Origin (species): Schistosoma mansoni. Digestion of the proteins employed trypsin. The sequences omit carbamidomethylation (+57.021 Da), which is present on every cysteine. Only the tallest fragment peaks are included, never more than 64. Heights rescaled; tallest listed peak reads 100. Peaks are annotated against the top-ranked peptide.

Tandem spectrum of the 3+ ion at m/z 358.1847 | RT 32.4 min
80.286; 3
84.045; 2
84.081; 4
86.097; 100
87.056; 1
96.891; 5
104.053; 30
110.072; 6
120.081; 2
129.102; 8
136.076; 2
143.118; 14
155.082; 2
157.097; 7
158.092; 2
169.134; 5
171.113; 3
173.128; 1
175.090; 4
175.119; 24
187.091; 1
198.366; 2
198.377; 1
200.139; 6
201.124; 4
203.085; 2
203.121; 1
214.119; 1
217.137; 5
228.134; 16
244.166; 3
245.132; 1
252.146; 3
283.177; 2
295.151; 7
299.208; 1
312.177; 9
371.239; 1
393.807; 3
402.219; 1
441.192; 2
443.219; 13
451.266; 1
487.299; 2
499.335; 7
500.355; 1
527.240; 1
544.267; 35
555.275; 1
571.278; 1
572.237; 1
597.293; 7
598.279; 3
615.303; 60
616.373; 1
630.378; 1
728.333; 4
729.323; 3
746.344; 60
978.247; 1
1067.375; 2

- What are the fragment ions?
  86.097: imm(L/I), 104.053: imm(M), 110.072: imm(H), 129.102: a2, 143.118: int(GI-CO), 157.097: b2, 158.092: y1-NH3, 171.113: int(GI), 175.090: int(MA-CO), 175.119: y1, 203.085: int(MA), 214.119: b3, 217.137: int(IM-CO), 228.134: int(GGI), 245.132: int(IM), 295.151: y2-NH3, 312.177: y2, 441.192: int(ATMH), 443.219: y3, 527.240: y4-NH3, 544.267: y4, 597.293: y5-H2O, 598.279: y5-NH3, 615.303: y5, 728.333: y6-H2O, 729.323: y6-NH3, 746.344: y6

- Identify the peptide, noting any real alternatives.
  1) VGGIMATMHR (0.99)

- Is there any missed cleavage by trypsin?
  Zero missed sites.

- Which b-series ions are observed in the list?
  b2 and b3.

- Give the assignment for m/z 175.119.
  The signal at m/z 175.119 is annotated y1: the last residue (R), charge 1+.